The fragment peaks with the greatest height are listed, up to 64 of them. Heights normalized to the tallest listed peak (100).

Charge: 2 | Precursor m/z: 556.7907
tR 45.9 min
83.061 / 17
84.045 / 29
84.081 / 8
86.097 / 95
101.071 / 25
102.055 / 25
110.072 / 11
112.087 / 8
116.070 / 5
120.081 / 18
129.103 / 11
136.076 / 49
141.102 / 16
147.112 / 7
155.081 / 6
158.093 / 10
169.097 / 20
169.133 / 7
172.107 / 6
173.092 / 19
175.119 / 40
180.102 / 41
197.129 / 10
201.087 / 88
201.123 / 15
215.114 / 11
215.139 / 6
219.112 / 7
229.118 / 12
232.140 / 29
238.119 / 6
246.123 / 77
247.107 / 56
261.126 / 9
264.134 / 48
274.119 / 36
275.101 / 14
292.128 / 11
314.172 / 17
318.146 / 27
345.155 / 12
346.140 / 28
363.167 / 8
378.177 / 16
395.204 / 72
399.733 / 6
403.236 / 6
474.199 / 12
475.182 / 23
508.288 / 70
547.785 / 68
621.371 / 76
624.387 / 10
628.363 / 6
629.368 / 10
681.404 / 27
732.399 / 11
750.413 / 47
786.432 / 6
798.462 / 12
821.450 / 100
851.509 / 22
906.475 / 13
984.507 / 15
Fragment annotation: imm(E-H2O) = 84.045 | imm(L/I) = 86.097 | a1 = 101.071 | imm(E) = 102.055 | imm(R-NH3) = 112.087 | imm(Y) = 136.076 | y1-NH3 = 158.093 | internal AE-CO = 173.092 | y1 = 175.119 | internal AE = 201.087 | y2-NH3 = 215.114 | y2 = 232.140 | a2 = 264.134 | b2-H2O = 274.119 | b2-NH3 = 275.101 | b2 = 292.128 | internal AEL = 314.172 | b3-H2O = 345.155 | b3-NH3 = 346.140 | b3 = 363.167 | y3-NH3 = 378.177 | y3 = 395.204 | b4-H2O = 474.199 | b4-NH3 = 475.182 | y4 = 508.288 | p-H2O(2+) = 547.785 | y5 = 621.371 | y6-H2O = 732.399 | y6 = 750.413 | y7 = 821.450 | y8 = 984.507
Candidate sequences:
1. QYAELIYGR	99%
Modifications: none
Calculated mass: 1111.5662 Da
Matched intensity: 68%
Bond coverage: 8 of 8
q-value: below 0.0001
Protein's organism: Myxococcus xanthus

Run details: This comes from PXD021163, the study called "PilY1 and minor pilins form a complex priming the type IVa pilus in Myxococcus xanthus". Source organism: Myxococcus xanthus DK 1622. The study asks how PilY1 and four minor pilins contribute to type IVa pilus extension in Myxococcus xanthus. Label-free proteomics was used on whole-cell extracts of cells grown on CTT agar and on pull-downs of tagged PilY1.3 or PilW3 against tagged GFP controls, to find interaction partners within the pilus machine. Sample conditions: strain: DK1622 derivative. Protein digestion was performed with trypsin. Data acquired on Q Exactive.